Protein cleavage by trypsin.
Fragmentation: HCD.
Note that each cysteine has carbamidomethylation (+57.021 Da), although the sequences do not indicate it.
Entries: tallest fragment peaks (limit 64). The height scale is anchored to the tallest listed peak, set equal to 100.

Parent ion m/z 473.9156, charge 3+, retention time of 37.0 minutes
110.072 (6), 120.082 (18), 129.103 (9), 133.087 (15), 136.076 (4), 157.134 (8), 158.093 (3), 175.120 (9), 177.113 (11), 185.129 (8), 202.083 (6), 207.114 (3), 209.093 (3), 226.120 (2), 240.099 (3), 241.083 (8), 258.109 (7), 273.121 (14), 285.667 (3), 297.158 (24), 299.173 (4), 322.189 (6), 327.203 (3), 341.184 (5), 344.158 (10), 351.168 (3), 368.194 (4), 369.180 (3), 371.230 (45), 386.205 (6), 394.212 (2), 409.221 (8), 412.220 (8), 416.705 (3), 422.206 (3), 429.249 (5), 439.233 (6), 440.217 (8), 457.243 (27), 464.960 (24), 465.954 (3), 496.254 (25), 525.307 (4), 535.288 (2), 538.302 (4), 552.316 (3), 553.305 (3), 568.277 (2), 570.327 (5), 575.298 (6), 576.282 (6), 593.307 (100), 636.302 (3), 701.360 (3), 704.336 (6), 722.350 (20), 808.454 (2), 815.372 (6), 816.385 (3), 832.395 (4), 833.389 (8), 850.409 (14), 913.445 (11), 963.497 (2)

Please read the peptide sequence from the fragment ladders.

The precursor ion (m/z 473.9156, charge 3+) has a neutral mass of 1418.725 Da.

y ladder as read from the C-terminus, with water plus a proton (19.018) as the base:
y1 175.120: +156.102 = R
y2 322.189: +147.069 = F
y3 409.221: +87.032 = S
y4 496.254: +87.033 = S
y5 593.307: +97.053 = P
y6 722.350: +129.043 = E
y7 850.409: +128.059 = Q
y8 963.497: +113.088 = L/I
Last y ion to MH+: 456.24 = a stretch of undetermined residues

The b series is read from the N-terminus and starts from a proton (1.007):
b2 185.129: +184.122 = a gap that fits A + L/I (order open)
b4 386.205: +201.076 = a gap that fits N + S (order open)
b5 457.243: +71.038 = A
b6 570.327: +113.084 = L/I

Putting the steps together: <gap 184.122><gap 201.076>ALQEPSSFR. This is not a full sequence. Any L could be I.

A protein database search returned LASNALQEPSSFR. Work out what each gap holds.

184.122: LA, 184.121 by calculation
201.076: SN, 201.075 by calculation
Whole peptide: calculated 1418.715 Da, measured 1418.725.

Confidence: 0.99
Fragment assignments:
120.082	immonium F
157.134	a2
158.093	y1-17
175.120	y1
185.129	b2
202.083	int. SN
240.099	int. QE-18
258.109	int. QE
273.121	int. ASN
297.158	y5(2+)
299.173	int. NAL
322.189	y2
344.158	int. ASNA
368.194	b4-18
369.180	b4-17
386.205	b4
409.221	y3
416.705	y7-18(2+)
429.249	a5
439.233	b5-18
440.217	b5-17
457.243	b5
496.254	y4
552.316	b6-18
553.305	b6-17
570.327	b6
575.298	y5-18
576.282	y5-17
593.307	y5
704.336	y6-18
722.350	y6
832.395	y7-18
833.389	y7-17
850.409	y7
963.497	y8